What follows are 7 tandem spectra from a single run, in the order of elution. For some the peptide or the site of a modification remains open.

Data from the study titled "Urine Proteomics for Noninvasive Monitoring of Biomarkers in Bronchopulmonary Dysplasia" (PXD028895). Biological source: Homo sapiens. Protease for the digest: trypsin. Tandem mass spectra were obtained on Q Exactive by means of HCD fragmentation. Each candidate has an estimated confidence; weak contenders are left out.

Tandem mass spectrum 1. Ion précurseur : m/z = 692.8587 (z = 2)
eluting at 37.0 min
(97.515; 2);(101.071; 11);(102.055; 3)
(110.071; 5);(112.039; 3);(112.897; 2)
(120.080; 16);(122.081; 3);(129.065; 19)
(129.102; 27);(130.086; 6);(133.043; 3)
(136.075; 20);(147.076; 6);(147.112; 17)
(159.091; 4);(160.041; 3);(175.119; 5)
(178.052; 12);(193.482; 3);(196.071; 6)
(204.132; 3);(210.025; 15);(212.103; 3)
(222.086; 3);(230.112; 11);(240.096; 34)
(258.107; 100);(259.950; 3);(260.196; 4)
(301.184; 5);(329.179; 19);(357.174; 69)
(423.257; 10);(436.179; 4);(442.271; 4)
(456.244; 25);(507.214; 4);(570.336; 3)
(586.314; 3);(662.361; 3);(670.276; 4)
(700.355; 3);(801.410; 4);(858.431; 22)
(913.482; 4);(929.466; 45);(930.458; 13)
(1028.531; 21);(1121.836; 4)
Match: (+27.99)-TQVVAGTNYYIK
Certainty: fairly confident, 90%
Close rivals: -
Modifications: formylation on the N-terminus
Elemental formula: C63H97N15O20
Protein's organism: Homo sapiens
Residues whose order the peaks leave open: T1-Q2
Interpreted peaks:
(97.515; 2) "?";(101.071; 11) "imm(Q)";(102.055; 3) "a1"
(110.071; 5) "?";(112.039; 3) "?";(112.897; 2) "?"
(120.080; 16) "?";(122.081; 3) "?";(129.065; 19) "int. AG"
(129.102; 27) "y1-18";(130.086; 6) "y1-17";(133.043; 3) "?"
(136.075; 20) "imm(Y)";(147.076; 6) "?";(147.112; 17) "y1"
(159.091; 4) "?";(160.041; 3) "?";(175.119; 5) "?"
(178.052; 12) "?";(193.482; 3) "?";(196.071; 6) "?"
(204.132; 3) "?";(210.025; 15) "?";(212.103; 3) "?"
(222.086; 3) "?";(230.112; 11) "a2";(240.096; 34) "b2-18"
(258.107; 100) "b2";(259.950; 3) "?";(260.196; 4) "y2"
(301.184; 5) "?";(329.179; 19) "a3";(357.174; 69) "b3"
(423.257; 10) "y3";(436.179; 4) "int. GTNY";(442.271; 4) "?"
(456.244; 25) "b4";(507.214; 4) "?";(570.336; 3) "?"
(586.314; 3) "y4";(662.361; 3) "?";(670.276; 4) "?"
(700.355; 3) "y5";(801.410; 4) "y6";(858.431; 22) "y7"
(913.482; 4) "?";(929.466; 45) "y8";(930.458; 13) "?"
(1028.531; 21) "y9";(1121.836; 4) "?"

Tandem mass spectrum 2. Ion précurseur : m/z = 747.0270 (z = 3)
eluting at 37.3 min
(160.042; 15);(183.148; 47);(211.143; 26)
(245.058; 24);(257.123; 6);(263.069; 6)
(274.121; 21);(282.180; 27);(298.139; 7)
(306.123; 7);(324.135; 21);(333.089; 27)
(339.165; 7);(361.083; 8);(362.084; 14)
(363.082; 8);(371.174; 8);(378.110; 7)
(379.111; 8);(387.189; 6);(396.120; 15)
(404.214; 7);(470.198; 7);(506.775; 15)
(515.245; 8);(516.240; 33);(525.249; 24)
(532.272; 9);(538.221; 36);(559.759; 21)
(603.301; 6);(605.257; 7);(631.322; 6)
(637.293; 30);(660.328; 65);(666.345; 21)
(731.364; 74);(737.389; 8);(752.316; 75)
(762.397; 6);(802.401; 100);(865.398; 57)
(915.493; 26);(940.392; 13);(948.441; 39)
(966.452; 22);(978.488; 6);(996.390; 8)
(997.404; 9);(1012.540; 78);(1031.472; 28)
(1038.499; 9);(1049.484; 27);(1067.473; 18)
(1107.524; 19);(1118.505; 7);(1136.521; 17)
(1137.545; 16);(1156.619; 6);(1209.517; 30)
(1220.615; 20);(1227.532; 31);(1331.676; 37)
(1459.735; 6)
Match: (+27.99)-VTGDHVDLTTC(+57.02)PLAAGAQQEK
Certainty: leaning, 70%
Close rivals: VT(+27.99)GDHVDLTTC(+57.02)PLAAGAQQEK [doubtful, 10%]
Interpreted peaks (best match):
(160.042; 15) "?";(183.148; 47) "int. PL-28";(211.143; 26) "int. PL"
(245.058; 24) "?";(257.123; 6) "int. QQ";(263.069; 6) "?"
(274.121; 21) "?";(282.180; 27) "int. PLA";(298.139; 7) "?"
(306.123; 7) "?";(324.135; 21) "?";(333.089; 27) "?"
(339.165; 7) "?";(361.083; 8) "?";(362.084; 14) "?"
(363.082; 8) "?";(371.174; 8) "int. C(+57.02)PL";(378.110; 7) "?"
(379.111; 8) "?";(387.189; 6) "y3-17";(396.120; 15) "?"
(404.214; 7) "y3";(470.198; 7) "?";(506.775; 15) "y10^2"
(515.245; 8) "y4-17";(516.240; 33) "?";(525.249; 24) "b10-18^2"
(532.272; 9) "y4";(538.221; 36) "b5";(559.759; 21) "?"
(603.301; 6) "y5";(605.257; 7) "b11-18^2";(631.322; 6) "?"
(637.293; 30) "b6";(660.328; 65) "y6";(666.345; 21) "?"
(731.364; 74) "y7";(737.389; 8) "?";(752.316; 75) "b7"
(762.397; 6) "?";(802.401; 100) "y8";(865.398; 57) "b8"
(915.493; 26) "y9";(940.392; 13) "?";(948.441; 39) "b9-18"
(966.452; 22) "b9";(978.488; 6) "?";(996.390; 8) "?"
(997.404; 9) "?";(1012.540; 78) "y10";(1031.472; 28) "?"
(1038.499; 9) "?";(1049.484; 27) "b10-18";(1067.473; 18) "?"
(1107.524; 19) "?";(1118.505; 7) "?";(1136.521; 17) "?"
(1137.545; 16) "?";(1156.619; 6) "?";(1209.517; 30) "b11-18"
(1220.615; 20) "?";(1227.532; 31) "b11";(1331.676; 37) "?"
(1459.735; 6) "?"

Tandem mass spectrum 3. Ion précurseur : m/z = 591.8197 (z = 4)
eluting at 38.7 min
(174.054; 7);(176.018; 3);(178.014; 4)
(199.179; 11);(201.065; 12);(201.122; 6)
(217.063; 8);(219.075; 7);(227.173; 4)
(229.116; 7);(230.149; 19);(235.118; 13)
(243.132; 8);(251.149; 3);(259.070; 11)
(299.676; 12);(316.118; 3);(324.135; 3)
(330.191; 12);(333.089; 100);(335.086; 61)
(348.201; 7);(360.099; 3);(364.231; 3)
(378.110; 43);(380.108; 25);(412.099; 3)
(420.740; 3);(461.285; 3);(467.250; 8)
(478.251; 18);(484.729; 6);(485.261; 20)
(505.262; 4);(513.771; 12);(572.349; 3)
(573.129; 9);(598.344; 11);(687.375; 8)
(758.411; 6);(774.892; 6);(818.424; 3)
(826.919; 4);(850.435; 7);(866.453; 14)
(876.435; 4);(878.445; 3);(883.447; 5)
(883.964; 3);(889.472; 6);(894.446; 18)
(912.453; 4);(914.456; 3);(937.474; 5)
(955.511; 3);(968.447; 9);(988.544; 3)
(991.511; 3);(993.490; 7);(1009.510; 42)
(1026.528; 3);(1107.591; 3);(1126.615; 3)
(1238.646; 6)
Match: LEELILEDTSLSPEERKFSK selected as M+1
Certainty: tentative, 60%
Close rivals: -
Interpreted peaks:
(174.054; 7) "?";(176.018; 3) "?";(178.014; 4) "?"
(199.179; 11) "?";(201.065; 12) "?";(201.122; 6) "?"
(217.063; 8) "?";(219.075; 7) "?";(227.173; 4) "?"
(229.116; 7) "?";(230.149; 19) "?";(235.118; 13) "?"
(243.132; 8) "b2";(251.149; 3) "?";(259.070; 11) "?"
(299.676; 12) "?";(316.118; 3) "?";(324.135; 3) "?"
(330.191; 12) "?";(333.089; 100) "?";(335.086; 61) "?"
(348.201; 7) "?";(360.099; 3) "?";(364.231; 3) "?"
(378.110; 43) "?";(380.108; 25) "?";(412.099; 3) "?"
(420.740; 3) "?";(461.285; 3) "?";(467.250; 8) "b4-18"
(478.251; 18) "?";(484.729; 6) "?";(485.261; 20) "b4"
(505.262; 4) "?";(513.771; 12) "?";(572.349; 3) "?"
(573.129; 9) "?";(598.344; 11) "b5";(687.375; 8) "?"
(758.411; 6) "?";(774.892; 6) "?";(818.424; 3) "?"
(826.919; 4) "y14^2";(850.435; 7) "?";(866.453; 14) "?"
(876.435; 4) "?";(878.445; 3) "?";(883.447; 5) "y15^2"
(883.964; 3) "?";(889.472; 6) "?";(894.446; 18) "?"
(912.453; 4) "?";(914.456; 3) "?";(937.474; 5) "b8-18"
(955.511; 3) "b8";(968.447; 9) "?";(988.544; 3) "?"
(991.511; 3) "?";(993.490; 7) "?";(1009.510; 42) "?"
(1026.528; 3) "?";(1107.591; 3) "y9";(1126.615; 3) "?"
(1238.646; 6) "b11-18"

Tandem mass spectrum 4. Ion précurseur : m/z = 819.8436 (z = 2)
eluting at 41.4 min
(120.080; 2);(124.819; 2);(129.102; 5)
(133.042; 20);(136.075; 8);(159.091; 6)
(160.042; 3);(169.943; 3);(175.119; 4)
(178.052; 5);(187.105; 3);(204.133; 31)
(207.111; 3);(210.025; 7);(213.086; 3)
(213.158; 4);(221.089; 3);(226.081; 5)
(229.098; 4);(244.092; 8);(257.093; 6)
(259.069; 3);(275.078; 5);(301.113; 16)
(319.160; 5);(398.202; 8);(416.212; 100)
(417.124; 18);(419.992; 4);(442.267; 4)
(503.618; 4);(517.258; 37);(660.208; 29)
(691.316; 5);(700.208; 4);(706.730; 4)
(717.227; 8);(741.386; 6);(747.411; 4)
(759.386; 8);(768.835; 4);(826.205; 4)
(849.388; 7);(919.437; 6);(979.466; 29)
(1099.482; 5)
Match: C(+39.99)LC(+57.02)NEGYELTPDGK
Certainty: leaning, 75%
Close rivals: -
Interpreted peaks:
(120.080; 2) "?";(124.819; 2) "?";(129.102; 5) "y1-18"
(133.042; 20) "imm(C(cam))";(136.075; 8) "imm(Y)";(159.091; 6) "?"
(160.042; 3) "?";(169.943; 3) "?";(175.119; 4) "?"
(178.052; 5) "?";(187.105; 3) "y2-17";(204.133; 31) "y2"
(207.111; 3) "?";(210.025; 7) "?";(213.086; 3) "int. PD"
(213.158; 4) "?";(221.089; 3) "int. GY";(226.081; 5) "int. NE-18"
(229.098; 4) "a2";(244.092; 8) "int. NE";(257.093; 6) "b2"
(259.069; 3) "?";(275.078; 5) "int. C(+57.02)N";(301.113; 16) "int. NEG"
(319.160; 5) "y3";(398.202; 8) "y4-18";(416.212; 100) "y4"
(417.124; 18) "b3";(419.992; 4) "?";(442.267; 4) "?"
(503.618; 4) "?";(517.258; 37) "y5";(660.208; 29) "b5"
(691.316; 5) "?";(700.208; 4) "b6-17";(706.730; 4) "?"
(717.227; 8) "b6";(741.386; 6) "?";(747.411; 4) "?"
(759.386; 8) "y7";(768.835; 4) "?";(826.205; 4) "?"
(849.388; 7) "?";(919.437; 6) "?";(979.466; 29) "y9"
(1099.482; 5) "?"

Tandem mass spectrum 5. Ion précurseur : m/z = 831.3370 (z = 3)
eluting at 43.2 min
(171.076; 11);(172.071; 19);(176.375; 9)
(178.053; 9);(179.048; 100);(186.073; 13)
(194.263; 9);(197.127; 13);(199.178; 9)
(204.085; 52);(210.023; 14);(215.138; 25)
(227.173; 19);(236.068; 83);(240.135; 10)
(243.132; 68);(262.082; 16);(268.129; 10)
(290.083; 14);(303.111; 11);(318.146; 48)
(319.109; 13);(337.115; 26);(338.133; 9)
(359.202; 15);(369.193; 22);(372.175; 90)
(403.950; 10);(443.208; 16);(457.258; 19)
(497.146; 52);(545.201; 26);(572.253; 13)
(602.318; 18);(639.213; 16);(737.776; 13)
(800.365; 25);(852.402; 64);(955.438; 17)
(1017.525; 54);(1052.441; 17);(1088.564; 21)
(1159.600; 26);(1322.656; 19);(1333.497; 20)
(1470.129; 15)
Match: LEEIAEDPGTC(+57.02)EIC(+57.02)AYAAC(+57.02)TGC(+57.02) selected as M+2
Certainty: fairly confident, 90%
Close rivals: -
Modifications: carbamidomethylation on C11, carbamidomethylation on C14, carbamidomethylation on C19 and carbamidomethylation on C22
Elemental formula: C100H156N26O40S4
Protein's organism: Homo sapiens
Residues whose order the peaks leave open: L1-E2, I4-D7, P8-Y16
Interpreted peaks:
(171.076; 11) "?";(172.071; 19) "?";(176.375; 9) "?"
(178.053; 9) "?";(179.048; 100) "y1";(186.073; 13) "?"
(194.263; 9) "?";(197.127; 13) "?";(199.178; 9) "?"
(204.085; 52) "?";(210.023; 14) "?";(215.138; 25) "a2"
(227.173; 19) "?";(236.068; 83) "y2";(240.135; 10) "?"
(243.132; 68) "b2";(262.082; 16) "int. TC(+57.02)";(268.129; 10) "?"
(290.083; 14) "?";(303.111; 11) "int. AAC(+57.02)";(318.146; 48) "?"
(319.109; 13) "y3-18";(337.115; 26) "y3";(338.133; 9) "?"
(359.202; 15) "?";(369.193; 22) "?";(372.175; 90) "b3"
(403.950; 10) "?";(443.208; 16) "int. EEIA";(457.258; 19) "?"
(497.146; 52) "y4";(545.201; 26) "int. PGTC(+57.02)E";(572.253; 13) "?"
(602.318; 18) "?";(639.213; 16) "y6";(737.776; 13) "?"
(800.365; 25) "b7";(852.402; 64) "?";(955.438; 17) "?"
(1017.525; 54) "?";(1052.441; 17) "?";(1088.564; 21) "?"
(1159.600; 26) "?";(1322.656; 19) "?";(1333.497; 20) "?"
(1470.129; 15) "?"

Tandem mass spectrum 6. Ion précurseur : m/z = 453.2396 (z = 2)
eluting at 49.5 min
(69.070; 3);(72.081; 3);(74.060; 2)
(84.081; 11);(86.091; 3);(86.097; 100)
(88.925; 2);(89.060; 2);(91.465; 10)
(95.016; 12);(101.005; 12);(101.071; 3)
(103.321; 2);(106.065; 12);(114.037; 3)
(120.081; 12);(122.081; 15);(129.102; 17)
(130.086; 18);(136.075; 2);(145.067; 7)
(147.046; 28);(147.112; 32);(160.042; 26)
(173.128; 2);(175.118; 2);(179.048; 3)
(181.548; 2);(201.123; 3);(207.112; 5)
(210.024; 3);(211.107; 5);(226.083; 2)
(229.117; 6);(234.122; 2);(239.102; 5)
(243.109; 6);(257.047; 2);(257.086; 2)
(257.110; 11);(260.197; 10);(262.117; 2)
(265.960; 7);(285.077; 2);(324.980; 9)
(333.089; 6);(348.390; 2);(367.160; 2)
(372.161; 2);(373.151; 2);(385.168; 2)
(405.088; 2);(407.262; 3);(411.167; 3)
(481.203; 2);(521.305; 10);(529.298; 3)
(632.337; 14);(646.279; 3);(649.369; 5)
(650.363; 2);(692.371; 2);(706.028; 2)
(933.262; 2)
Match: (+27.99)-DLQNFLK
Certainty: leaning, 80%
Close rivals: -
Interpreted peaks:
(69.070; 3) "?";(72.081; 3) "?";(74.060; 2) "?"
(84.081; 11) "imm(K-17)";(86.091; 3) "?";(86.097; 100) "imm(L/I)"
(88.925; 2) "?";(89.060; 2) "?";(91.465; 10) "?"
(95.016; 12) "?";(101.005; 12) "?";(101.071; 3) "imm(Q)"
(103.321; 2) "?";(106.065; 12) "?";(114.037; 3) "?"
(120.081; 12) "imm(F)";(122.081; 15) "?";(129.102; 17) "y1-18"
(130.086; 18) "y1-17";(136.075; 2) "?";(145.067; 7) "?"
(147.046; 28) "?";(147.112; 32) "y1";(160.042; 26) "?"
(173.128; 2) "?";(175.118; 2) "?";(179.048; 3) "?"
(181.548; 2) "?";(201.123; 3) "?";(207.112; 5) "?"
(210.024; 3) "?";(211.107; 5) "?";(226.083; 2) "?"
(229.117; 6) "a2";(234.122; 2) "int. NF-28";(239.102; 5) "b2-18"
(243.109; 6) "int. QN";(257.047; 2) "?";(257.086; 2) "?"
(257.110; 11) "b2";(260.197; 10) "y2";(262.117; 2) "int. NF"
(265.960; 7) "?";(285.077; 2) "?";(324.980; 9) "?"
(333.089; 6) "?";(348.390; 2) "?";(367.160; 2) "b3-18"
(372.161; 2) "?";(373.151; 2) "?";(385.168; 2) "b3"
(405.088; 2) "?";(407.262; 3) "y3";(411.167; 3) "?"
(481.203; 2) "b4-18";(521.305; 10) "y4";(529.298; 3) "?"
(632.337; 14) "y5-17";(646.279; 3) "b5";(649.369; 5) "y5"
(650.363; 2) "?";(692.371; 2) "?";(706.028; 2) "?"
(933.262; 2) "?"

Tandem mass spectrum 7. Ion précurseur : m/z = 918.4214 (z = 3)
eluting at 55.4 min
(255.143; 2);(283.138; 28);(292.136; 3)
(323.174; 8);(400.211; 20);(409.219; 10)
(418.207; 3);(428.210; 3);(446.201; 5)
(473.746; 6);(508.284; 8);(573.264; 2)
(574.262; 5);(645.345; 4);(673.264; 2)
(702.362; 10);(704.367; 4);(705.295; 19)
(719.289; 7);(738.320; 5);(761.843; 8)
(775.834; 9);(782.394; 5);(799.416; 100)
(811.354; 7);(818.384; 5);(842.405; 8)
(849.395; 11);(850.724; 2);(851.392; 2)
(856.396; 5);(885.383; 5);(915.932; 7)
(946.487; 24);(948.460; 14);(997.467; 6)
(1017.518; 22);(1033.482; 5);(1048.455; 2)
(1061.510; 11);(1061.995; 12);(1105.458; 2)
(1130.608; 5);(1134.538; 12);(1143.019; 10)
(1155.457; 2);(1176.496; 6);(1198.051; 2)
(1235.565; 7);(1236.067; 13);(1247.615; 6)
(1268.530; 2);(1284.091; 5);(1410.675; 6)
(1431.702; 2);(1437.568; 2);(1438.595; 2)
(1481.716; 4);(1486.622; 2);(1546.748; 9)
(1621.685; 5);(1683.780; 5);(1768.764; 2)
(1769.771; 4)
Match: EEVLQSTTGVSHYATDSWDGVVEDK selected as M+1
Certainty: tentative, 45%
Close rivals: -
Interpreted peaks:
(255.143; 2) "?";(283.138; 28) "?";(292.136; 3) "?"
(323.174; 8) "?";(400.211; 20) "?";(409.219; 10) "?"
(418.207; 3) "?";(428.210; 3) "?";(446.201; 5) "?"
(473.746; 6) "?";(508.284; 8) "?";(573.264; 2) "?"
(574.262; 5) "?";(645.345; 4) "?";(673.264; 2) "?"
(702.362; 10) "?";(704.367; 4) "?";(705.295; 19) "?"
(719.289; 7) "?";(738.320; 5) "?";(761.843; 8) "?"
(775.834; 9) "?";(782.394; 5) "?";(799.416; 100) "?"
(811.354; 7) "y14^2";(818.384; 5) "?";(842.405; 8) "?"
(849.395; 11) "?";(850.724; 2) "?";(851.392; 2) "b16-17^2"
(856.396; 5) "?";(885.383; 5) "?";(915.932; 7) "?"
(946.487; 24) "?";(948.460; 14) "?";(997.467; 6) "?"
(1017.518; 22) "?";(1033.482; 5) "?";(1048.455; 2) "?"
(1061.510; 11) "?";(1061.995; 12) "?";(1105.458; 2) "?"
(1130.608; 5) "?";(1134.538; 12) "?";(1143.019; 10) "?"
(1155.457; 2) "?";(1176.496; 6) "?";(1198.051; 2) "y22^2"
(1235.565; 7) "?";(1236.067; 13) "?";(1247.615; 6) "y23^2"
(1268.530; 2) "?";(1284.091; 5) "?";(1410.675; 6) "?"
(1431.702; 2) "b13";(1437.568; 2) "?";(1438.595; 2) "?"
(1481.716; 4) "?";(1486.622; 2) "?";(1546.748; 9) "?"
(1621.685; 5) "y14";(1683.780; 5) "?";(1768.764; 2) "?"
(1769.771; 4) "?"